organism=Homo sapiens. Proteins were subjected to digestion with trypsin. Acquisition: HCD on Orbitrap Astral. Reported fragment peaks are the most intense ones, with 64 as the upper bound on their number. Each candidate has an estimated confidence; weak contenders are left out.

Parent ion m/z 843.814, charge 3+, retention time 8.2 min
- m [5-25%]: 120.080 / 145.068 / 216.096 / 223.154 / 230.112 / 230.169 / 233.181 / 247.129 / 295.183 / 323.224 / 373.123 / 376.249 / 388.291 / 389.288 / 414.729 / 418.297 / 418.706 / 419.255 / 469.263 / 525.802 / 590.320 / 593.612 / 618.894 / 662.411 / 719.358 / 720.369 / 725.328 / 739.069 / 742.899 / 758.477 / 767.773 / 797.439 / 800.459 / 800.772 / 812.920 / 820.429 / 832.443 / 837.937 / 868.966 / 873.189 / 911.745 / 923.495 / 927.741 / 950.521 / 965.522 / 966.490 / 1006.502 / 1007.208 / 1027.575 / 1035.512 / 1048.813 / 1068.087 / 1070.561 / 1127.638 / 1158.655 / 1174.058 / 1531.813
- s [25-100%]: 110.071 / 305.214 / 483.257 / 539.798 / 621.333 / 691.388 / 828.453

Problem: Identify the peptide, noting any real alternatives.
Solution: [+304.2071]-ALSDHHIYLEGTLLK[+304.2071]PN (99%)

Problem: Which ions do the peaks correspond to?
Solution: 110.071 immonium H; 230.112 y2; 305.214 tag ion; 376.249 b1; 414.729 b5^2+; 483.257 b6^2+; 539.798 b7^2+; 621.333 b8^2+; 662.411 y3; 691.388 b4; 800.459 a5; 828.453 b5; 868.966 b13-18^2+; 1158.655 y8-17

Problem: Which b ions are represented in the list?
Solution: b1, b4, b5, b6, b7 and b8.

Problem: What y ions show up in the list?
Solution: y2 and y3.

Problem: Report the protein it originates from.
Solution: Fructose-bisphosphate aldolase A (ALDOA, P04075), residues 216 to 232.